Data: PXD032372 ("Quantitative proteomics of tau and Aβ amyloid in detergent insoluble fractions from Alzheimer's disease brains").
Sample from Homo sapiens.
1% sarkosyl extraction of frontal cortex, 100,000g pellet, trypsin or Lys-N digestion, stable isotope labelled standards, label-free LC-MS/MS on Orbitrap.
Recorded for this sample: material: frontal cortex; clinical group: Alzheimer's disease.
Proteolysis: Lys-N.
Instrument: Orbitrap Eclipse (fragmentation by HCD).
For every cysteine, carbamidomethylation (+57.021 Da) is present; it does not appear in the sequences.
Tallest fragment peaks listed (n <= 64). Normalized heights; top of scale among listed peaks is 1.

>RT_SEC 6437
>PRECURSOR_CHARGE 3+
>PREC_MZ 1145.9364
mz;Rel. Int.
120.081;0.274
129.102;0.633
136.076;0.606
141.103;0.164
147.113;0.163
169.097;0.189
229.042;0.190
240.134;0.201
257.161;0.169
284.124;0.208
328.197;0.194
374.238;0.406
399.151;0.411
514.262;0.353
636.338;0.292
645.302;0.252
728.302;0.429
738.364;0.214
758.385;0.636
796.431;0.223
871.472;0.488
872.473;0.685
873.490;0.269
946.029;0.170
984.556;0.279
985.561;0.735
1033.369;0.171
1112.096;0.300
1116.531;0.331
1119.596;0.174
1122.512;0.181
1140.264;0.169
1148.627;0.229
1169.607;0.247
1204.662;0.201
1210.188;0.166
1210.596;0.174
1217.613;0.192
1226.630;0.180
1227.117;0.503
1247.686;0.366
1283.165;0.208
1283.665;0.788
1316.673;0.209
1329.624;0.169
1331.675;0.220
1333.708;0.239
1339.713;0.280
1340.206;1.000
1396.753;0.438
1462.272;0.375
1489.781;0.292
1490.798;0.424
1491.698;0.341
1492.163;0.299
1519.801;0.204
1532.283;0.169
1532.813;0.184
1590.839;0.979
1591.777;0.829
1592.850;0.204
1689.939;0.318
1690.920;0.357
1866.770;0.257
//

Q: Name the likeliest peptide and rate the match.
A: KQAADMILLDDNFASIVTGVEEGRLIFDNLK, probability 0.99

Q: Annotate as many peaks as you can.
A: [(120.081, "b2-18^2+"), (129.102, "y1-18"), (147.113, "y1"), (240.134, "b2-17"), (257.161, "b2"), (328.197, "b3"), (374.238, "y3"), (514.262, "b5"), (636.338, "y5"), (645.302, "b6"), (738.364, "b13^2+"), (758.385, "b7"), (871.472, "b8"), (984.556, "b9"), (1140.264, "p-17^3+"), (1204.662, "y10"), (1217.613, "y22-18^2+"), (1226.630, "y22^2+"), (1283.165, "y23^2+"), (1316.673, "y11-17"), (1333.708, "y11"), (1339.713, "y24^2+"), (1489.781, "y13"), (1590.839, "y14"), (1689.939, "y15")]

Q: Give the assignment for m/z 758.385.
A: For m/z 758.385, the assignment is b7: the first 7 residues (KQAADMI), charge 1+.

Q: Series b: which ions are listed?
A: b2, b3, b5, b6, b7, b8, b9 and b13.

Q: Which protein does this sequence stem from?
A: Sodium/potassium-transporting ATPase subunit alpha-1 (ATP1A1, P05023), residues 743 to 773 (not unique: other genes encoding it, 3).

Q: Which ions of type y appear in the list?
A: y1, y3, y5, y10, y11, y13, y14, y15, y22, y23 and y24.